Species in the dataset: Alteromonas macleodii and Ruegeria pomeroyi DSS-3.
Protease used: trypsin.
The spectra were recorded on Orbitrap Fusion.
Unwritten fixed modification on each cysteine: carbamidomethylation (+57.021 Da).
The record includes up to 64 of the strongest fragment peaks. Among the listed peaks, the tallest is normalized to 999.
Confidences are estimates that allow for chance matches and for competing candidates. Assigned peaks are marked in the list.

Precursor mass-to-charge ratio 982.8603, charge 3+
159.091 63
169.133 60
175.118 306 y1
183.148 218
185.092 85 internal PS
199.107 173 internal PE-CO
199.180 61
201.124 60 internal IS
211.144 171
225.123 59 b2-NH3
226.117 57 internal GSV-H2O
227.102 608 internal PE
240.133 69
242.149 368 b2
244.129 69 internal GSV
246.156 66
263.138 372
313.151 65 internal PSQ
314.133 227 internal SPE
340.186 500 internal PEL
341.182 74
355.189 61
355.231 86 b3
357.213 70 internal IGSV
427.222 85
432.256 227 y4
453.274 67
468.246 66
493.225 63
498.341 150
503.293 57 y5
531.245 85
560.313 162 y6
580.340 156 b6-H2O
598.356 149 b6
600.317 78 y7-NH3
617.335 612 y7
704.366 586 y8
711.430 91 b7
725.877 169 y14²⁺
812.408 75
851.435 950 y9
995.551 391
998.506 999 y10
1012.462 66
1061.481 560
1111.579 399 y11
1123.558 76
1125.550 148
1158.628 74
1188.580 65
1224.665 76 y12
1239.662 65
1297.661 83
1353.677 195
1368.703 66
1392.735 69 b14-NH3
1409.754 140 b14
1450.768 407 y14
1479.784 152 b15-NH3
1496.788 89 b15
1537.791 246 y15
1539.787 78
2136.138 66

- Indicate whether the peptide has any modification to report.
  No, none to report.

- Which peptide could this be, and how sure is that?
  LQIGSVLGPSQSEISPELLFFSGGAGTVR (prob. 0.99)

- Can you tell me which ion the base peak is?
  At m/z 998.506: y10, corresponding to the last 10 residues (FFSGGAGTVR), charge 1+.

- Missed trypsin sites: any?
  Missed sites: 0.

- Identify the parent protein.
  Outer membrane protein, OMP85 family (SPO0868, Q5LV34, Ruegeria pomeroyi), residues 470 to 498.

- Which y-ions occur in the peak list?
  y1, y4, y5, y6, y7, y8, y9, y10, y11, y12, y14 and y15.